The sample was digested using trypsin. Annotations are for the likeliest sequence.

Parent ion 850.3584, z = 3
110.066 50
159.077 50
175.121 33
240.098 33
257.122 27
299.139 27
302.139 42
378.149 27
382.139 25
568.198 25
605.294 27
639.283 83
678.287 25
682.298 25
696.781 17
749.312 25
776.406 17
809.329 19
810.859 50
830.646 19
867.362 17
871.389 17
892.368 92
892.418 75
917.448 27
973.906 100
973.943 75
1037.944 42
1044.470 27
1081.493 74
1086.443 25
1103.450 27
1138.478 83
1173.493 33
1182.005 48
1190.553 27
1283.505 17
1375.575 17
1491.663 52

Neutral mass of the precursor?
Multiplying (m/z − 1.00728) by 3 gives a neutral mass of 2548.053 Da.

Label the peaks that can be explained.
m/z 159.077: a2
m/z 175.121: y1
m/z 302.139: int. VDS
m/z 639.283: y10²⁺
m/z 696.781: y11²⁺
m/z 810.859: y13²⁺
m/z 892.368: y14²⁺
m/z 973.906: y15²⁺
m/z 1037.944: y16²⁺
m/z 1044.470: y8-NH3
m/z 1081.493: y17²⁺
m/z 1138.478: y18²⁺
m/z 1173.493: y9-NH3
m/z 1182.005: y19²⁺
m/z 1190.553: y9
m/z 1375.575: y11-NH3
m/z 1491.663: y12

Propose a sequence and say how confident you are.
1. DASNSQYYEVDSEEGEWNRDR (very high)

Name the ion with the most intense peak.
Ion y15²⁺ is the peak at m/z 973.906: the last 15 residues (YYEVDSEEGEWNRDR), charge 2+.